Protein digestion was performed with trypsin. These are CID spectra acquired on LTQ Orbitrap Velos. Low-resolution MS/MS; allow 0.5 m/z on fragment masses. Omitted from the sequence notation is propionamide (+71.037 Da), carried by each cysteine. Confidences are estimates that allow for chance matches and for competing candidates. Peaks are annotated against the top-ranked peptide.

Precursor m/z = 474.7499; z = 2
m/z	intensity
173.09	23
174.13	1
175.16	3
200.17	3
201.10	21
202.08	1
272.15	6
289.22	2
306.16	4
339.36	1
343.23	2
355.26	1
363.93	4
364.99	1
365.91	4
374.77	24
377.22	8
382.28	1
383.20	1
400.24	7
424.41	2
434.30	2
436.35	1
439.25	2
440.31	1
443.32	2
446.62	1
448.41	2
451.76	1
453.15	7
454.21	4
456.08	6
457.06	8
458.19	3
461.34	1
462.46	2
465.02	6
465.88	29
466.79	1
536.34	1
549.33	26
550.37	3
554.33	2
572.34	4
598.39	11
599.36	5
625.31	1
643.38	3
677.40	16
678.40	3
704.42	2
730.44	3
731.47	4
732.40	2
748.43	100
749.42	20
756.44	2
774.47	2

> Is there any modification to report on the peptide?
Negative.

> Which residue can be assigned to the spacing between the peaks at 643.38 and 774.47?
Delta = 131.09; match: methionine (M) (residue mass 131.04).

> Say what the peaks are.
173.09 -> a2, 175.16 -> y1, 201.10 -> b2, 272.15 -> b3, 306.16 -> y2, 374.77 -> y7^2+, 377.22 -> y3, 400.24 -> b4, 424.41 -> y8^2+, 465.88 -> precursor-H2O^2+, 549.33 -> y5, 550.37 -> y5 isotope, 554.33 -> b6-H2O, 572.34 -> b6, 643.38 -> b7, 677.40 -> y6, 678.40 -> y6 isotope, 730.44 -> y7-H2O, 748.43 -> y7, 749.42 -> y7 isotope, 774.47 -> b8

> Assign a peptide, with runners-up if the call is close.
TVAQATAMR (near certain)

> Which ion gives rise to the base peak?
The identity of the m/z 748.43 peak is y7: the last 7 residues (AQATAMR), charge 1+.

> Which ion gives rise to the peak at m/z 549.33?
The m/z 549.33 peak is y5, meaning the last 5 residues (ATAMR), charge 1+.

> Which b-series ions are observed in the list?
b2, b3, b4, b6, b7 and b8.